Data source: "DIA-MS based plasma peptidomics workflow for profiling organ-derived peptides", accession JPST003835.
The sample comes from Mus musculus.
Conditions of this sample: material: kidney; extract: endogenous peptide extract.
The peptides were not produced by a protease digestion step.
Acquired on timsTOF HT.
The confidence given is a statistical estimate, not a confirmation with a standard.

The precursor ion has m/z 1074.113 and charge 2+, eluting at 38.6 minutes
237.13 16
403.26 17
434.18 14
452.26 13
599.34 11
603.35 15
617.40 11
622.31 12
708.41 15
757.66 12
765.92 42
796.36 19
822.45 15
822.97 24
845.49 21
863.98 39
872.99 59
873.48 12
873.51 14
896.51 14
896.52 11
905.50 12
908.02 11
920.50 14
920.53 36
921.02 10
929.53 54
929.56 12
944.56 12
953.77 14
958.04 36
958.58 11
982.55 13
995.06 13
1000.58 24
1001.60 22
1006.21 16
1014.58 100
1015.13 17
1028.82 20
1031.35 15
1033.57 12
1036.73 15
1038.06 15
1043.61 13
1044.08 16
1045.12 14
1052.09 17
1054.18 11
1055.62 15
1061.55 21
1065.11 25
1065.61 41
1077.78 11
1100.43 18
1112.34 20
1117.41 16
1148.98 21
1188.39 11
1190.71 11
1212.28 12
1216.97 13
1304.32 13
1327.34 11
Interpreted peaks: 237.13: b(2); 403.26: y(4); 452.26: b(4); 708.41: b(13)++; 765.92: b(14)++; 822.45: b(15)++; 845.49: y(8); 863.98: b(16)-H2O++; 872.99: b(16)++; 905.50: b(8); 920.53: b(17)-H2O++; 921.02: b(17)-NH3++; 929.53: b(17)++; 944.56: y(9); 958.04: b(18)++; 1001.60: y(10); 1014.58: b(19)++; 1065.11: precursor-H2O++; 1065.61: precursor-NH3++
Potential peptides:
1. VHSKPAREQLGVLDITIGLT [98%]
PTMs: none; Bond coverage: 13 of 19; Protein's organism: Mus musculus; Order not fixed by the main ion series: V1-H2, S3-K4, P5-E8, Q9-L10